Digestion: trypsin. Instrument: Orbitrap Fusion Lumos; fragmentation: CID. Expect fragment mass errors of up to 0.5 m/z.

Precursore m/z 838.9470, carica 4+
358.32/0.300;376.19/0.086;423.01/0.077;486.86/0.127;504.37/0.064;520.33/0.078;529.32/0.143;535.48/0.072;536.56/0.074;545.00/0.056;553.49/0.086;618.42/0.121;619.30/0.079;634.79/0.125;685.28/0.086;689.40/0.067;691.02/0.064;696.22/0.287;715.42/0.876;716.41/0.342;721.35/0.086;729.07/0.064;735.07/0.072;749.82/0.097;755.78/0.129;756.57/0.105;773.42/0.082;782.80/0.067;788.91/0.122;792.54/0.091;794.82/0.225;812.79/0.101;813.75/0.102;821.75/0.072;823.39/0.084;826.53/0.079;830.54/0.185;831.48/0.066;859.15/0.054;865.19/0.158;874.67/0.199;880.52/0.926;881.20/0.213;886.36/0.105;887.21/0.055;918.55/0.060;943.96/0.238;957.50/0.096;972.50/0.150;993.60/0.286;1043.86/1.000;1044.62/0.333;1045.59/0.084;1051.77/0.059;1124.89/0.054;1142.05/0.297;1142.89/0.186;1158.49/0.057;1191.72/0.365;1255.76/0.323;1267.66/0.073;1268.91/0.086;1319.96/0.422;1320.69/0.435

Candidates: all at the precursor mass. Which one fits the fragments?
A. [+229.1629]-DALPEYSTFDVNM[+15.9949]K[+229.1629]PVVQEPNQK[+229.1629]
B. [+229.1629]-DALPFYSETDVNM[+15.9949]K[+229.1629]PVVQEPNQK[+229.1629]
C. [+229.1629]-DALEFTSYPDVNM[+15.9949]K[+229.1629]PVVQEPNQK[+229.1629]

The answer is [+229.1629]-DALPEYSTFDVNM[+15.9949]K[+229.1629]PVVQEPNQK[+229.1629], option A. Count the b and y ions that match: 21 for A, 19 for B and 19 for C.

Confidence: very strong, 99%
What each peak is:
376.19  y1
504.37  y2
618.42  y3
715.42  y4
423.01  y5++
972.50  y6
486.86  y6++
536.56  y7++
1267.66  y9
886.36  y11++
943.96  y12++
749.82  y15+++
529.32  b3
918.55  b6
865.19  b13++
1043.86  b14++
1142.05  b16++
1319.96  b19++
826.53  y5-H2O
358.32  y4++ or y1-H2O
716.41  y4 M+1